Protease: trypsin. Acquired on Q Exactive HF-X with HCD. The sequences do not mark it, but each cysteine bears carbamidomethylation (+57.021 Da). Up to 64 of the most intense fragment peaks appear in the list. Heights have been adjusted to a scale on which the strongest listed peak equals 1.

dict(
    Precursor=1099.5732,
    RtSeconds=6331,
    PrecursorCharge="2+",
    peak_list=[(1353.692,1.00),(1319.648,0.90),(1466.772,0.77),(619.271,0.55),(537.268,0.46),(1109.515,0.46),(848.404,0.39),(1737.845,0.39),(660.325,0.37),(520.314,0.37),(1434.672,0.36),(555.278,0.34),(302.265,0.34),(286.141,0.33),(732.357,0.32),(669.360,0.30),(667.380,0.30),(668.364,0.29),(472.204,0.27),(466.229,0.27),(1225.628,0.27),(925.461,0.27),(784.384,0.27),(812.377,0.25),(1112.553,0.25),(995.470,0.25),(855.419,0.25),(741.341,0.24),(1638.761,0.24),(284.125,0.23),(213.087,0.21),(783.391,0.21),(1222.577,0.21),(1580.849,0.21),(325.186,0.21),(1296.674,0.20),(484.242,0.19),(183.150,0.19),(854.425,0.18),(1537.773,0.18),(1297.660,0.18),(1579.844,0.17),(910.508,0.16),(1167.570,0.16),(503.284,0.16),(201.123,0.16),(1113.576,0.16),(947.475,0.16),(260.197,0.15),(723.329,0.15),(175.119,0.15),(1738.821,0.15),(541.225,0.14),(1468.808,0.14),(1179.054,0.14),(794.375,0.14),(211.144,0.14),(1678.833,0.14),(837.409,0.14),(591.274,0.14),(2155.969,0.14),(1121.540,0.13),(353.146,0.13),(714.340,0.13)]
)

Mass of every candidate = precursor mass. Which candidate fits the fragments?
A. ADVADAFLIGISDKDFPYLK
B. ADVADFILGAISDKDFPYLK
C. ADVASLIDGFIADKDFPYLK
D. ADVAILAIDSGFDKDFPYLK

B

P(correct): 99%
Annotation: y2 (260.197), y4 (520.314), y5 (667.380), y7 (910.508), y9 (1112.553), y10 (1225.628), y11 (1296.674), y12 (1353.692), y13 (1466.772), y14 (1579.844), b3 (286.141), b5 (472.204), b6 (619.271), b7 (732.357), b16 (1678.833), y4-NH3 (503.284), y12-H2O²⁺ (668.364), b7-H2O (714.340), a6 (591.274), y14 isotope (1580.849)